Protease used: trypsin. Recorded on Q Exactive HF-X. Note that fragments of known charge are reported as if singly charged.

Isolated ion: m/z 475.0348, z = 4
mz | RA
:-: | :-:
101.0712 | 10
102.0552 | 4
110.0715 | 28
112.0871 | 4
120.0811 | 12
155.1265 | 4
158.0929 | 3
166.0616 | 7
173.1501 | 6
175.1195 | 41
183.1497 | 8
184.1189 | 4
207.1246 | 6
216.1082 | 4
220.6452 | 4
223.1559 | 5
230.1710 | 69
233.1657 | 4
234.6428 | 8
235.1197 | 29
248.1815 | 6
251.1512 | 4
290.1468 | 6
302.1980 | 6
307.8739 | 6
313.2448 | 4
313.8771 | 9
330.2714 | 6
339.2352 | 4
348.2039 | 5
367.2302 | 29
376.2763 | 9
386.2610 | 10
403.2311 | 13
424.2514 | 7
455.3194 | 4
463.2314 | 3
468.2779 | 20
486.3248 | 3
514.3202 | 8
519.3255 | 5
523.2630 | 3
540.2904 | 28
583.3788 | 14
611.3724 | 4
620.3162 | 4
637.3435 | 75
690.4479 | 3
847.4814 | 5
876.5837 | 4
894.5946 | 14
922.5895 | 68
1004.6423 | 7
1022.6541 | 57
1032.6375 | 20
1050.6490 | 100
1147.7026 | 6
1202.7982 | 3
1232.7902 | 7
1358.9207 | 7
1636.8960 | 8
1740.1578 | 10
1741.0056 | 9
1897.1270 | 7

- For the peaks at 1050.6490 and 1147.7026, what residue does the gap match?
  The observed gap, 97.0536, agrees with the residue mass of proline (P), 97.0528.

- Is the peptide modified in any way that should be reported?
  Yes. Modification(s): a TMT 6/10/11-plex tag on the N-terminus and a TMT 6/10/11-plex tag on K4.

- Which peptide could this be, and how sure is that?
  (+229.16)-HTPK(+229.16)QPLPHIDR 99%

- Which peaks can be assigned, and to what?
  imm(Q) at 101.0712, imm(H) at 110.0715, imm(R-NH3) at 112.0871, y1-NH3 at 158.0929, y1 at 175.1195, b1^2 at 184.1189, int. PH-CO at 207.1246, int. HI-CO at 223.1559, whole tag at 230.1710, b2^2 at 234.6428, int. PH at 235.1197, int. HI at 251.1512, y2 at 290.1468, a1 at 339.2352, int. LPH at 348.2039, b1 at 367.2302, y3 at 403.2311, int. PK(+229.16) at 455.3194, int. PHID at 463.2314, b2 at 468.2779, int. K(+229.16)Q at 486.3248, y4-NH3 at 523.2630, y4 at 540.2904, int. PK(+229.16)Q at 583.3788, y5-NH3 at 620.3162, y5 at 637.3435, y7 at 847.4814, a4 at 894.5946, b4 at 922.5895, a5 at 1022.6541, b5-H2O at 1032.6375, b5 at 1050.6490, b6 at 1147.7026, p at 1897.1270

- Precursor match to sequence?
  The theoretical m/z is 475.0348, which gives an error of +0.1 ppm.

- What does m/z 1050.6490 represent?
  It is b5 at m/z 1050.6490: the first 5 residues (HTPKQ), charge 1+.

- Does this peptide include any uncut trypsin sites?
  Cleavage was missed after K4, for a total of 1.